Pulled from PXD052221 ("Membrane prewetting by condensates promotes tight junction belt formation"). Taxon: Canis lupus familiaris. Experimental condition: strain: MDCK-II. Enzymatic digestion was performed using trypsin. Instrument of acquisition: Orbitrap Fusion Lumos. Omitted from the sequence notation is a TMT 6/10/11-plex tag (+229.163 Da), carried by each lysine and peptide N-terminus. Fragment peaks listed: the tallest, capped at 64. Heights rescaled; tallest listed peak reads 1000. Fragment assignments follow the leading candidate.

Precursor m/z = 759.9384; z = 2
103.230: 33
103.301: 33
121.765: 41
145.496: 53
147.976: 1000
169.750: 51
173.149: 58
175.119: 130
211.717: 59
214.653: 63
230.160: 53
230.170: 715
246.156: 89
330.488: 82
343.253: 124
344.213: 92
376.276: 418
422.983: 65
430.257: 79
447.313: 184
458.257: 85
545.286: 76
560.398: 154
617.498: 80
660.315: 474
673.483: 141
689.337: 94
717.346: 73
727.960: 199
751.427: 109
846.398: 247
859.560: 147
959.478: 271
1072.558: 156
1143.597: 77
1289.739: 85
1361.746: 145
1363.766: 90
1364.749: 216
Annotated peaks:
376.276 y1 +K
447.313 y2 +A
560.398 y3 +L
673.483 y4 +L
859.560 y5 +W
344.213 b1 +N
458.257 b2 +N
545.286 b3 +S
660.315 b4 +D
846.398 b5 +W
959.478 b6 +L
1072.558 b7 +L
1143.597 b8 +A
430.257 a2
751.427 p-NH3(2+)
230.170 tag ion
Proposed sequence: NNSDWLLAK, 0.99
Mods: only the fixed ones
Formula: C63[13C]8H113N15[15N]2O19
Theoretical neutral mass: 1517.8608 Da
Precursor mass error: +1.0 ppm
Explained intensity: 54%
Bonds covered: 8 of 8
Protein: NAD-capped RNA hydrolase NUDT12 (NUDT12, A0A8P0SRA2)
Protein positions: 153-161
Organism: Canis lupus